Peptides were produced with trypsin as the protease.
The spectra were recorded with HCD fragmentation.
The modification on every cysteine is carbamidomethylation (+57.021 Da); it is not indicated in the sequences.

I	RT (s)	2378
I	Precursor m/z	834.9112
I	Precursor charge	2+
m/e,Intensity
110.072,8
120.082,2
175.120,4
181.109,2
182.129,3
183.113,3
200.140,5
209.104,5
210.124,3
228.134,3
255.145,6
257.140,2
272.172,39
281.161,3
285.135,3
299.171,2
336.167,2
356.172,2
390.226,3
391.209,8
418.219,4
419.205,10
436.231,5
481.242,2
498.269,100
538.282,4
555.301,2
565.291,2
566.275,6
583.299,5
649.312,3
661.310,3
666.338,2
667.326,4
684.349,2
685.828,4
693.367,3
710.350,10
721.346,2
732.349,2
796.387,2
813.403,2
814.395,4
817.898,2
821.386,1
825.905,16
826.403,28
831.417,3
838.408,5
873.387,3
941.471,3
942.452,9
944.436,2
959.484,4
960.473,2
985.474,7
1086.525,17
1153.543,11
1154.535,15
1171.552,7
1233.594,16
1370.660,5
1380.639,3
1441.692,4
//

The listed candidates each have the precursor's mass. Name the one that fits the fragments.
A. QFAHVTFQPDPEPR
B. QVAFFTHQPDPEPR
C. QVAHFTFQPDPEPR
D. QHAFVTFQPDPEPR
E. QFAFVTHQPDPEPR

Option C: QVAHFTFQPDPEPR. The number of matched b and y ions is 12 for A, 14 for B, 20 for C, 12 for D and 8 for E.

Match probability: 0.99
Labelled peaks:
110.07	imm(H)
120.08	imm(F)
175.12	y1
181.11	int. AH-CO
200.14	a2
209.10	int. AH
210.12	b2-H2O
228.13	b2
255.15	y2-NH3
257.14	int. HF-CO
272.17	y2
281.16	b3-H2O
285.14	int. HF
299.17	b3
356.17	int. AHF
418.22	b4-H2O
419.21	b4-NH3
436.23	b4
481.24	y4-NH3
498.27	y4
555.30	a5
565.29	b5-H2O
566.28	b5-NH3
583.30	b5
666.34	b6-H2O
667.33	b6-NH3
684.35	b6
685.83	y11++
710.35	y6
721.35	y12++
813.40	b7-H2O
814.40	b7-NH3
821.39	y7-NH3
825.91	p-H2O++
826.40	p-NH3++
831.42	b7
838.41	y7
941.47	b8-H2O
942.45	b8-NH3
959.48	b8
985.47	y8
1086.53	y9
1153.54	b10-H2O
1154.54	b10-NH3
1171.55	b10
1233.59	y10
1370.66	y11
1380.64	b12-NH3
1441.69	y12